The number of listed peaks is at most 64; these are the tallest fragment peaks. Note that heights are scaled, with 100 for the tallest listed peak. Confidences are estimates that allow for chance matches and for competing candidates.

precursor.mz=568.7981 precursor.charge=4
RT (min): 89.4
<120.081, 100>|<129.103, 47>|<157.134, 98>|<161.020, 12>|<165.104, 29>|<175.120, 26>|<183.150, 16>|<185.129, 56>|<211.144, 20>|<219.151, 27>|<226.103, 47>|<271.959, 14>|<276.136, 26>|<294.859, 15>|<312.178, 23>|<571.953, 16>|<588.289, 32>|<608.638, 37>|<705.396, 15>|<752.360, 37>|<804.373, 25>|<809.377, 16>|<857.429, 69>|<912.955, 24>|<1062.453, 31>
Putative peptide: ALVFQPLAELKEETDFEHR (90%)
Chemical formula: C103H158N26O32
Calculated monoisotopic mass: 2271.1535 Da
Intensity explained: 70%
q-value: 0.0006
Source protein: ATP-dependent 6-phosphofructokinase (LOC110071755, A0ABM5FPD7)
Location: 765-783
Precursor neutral mass: 2271.163 Da
Order taken from the database: A1-L2, V3-Q5, P6-L7, A8-K11, T14-D15, F16-E17
Peak identities:
- 175.12: y1 +R
- 312.18: y2 +H
- 588.29: y4 +FE
- 804.37: y6 +TD
- 1062.45: y8 +EE
- 752.36: y12++
- 857.43: y14++ +PL
- 571.95: y14+++
- 185.13: b2 +AL
- 912.96: y15-NH3++
- 157.13: a2
- 183.15: int PL-CO
- 211.14: int PL
- 276.14: int FQ
- 120.08: imm(F)

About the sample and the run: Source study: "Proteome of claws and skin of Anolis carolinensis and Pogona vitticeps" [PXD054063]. Organisms in this study: Anolis carolinensis and Pogona vitticeps. The study tests whether genes linked to claws (hair keratin homologs and epidermal differentiation complex genes EDYM1 and EDCCs) are expressed as proteins in lizard claws. Claws or claw-bearing toes and skin of the green anole and bearded dragon were compared by shotgun proteomics. Tissue lysed in urea/thiourea/CHAPSO/DTT at 70 °C, homogenized, reduced, alkylated, SP3 bead cleanup, trypsin/LysC digestion, SPE; nano-LC Ultimate 3000 with Orbitrap Exploris 480 and FAIMS. Experimental condition: material: back skin. Enzymatic digestion was performed using trypsin. Instrument and fragmentation method: Orbitrap Exploris 480, HCD.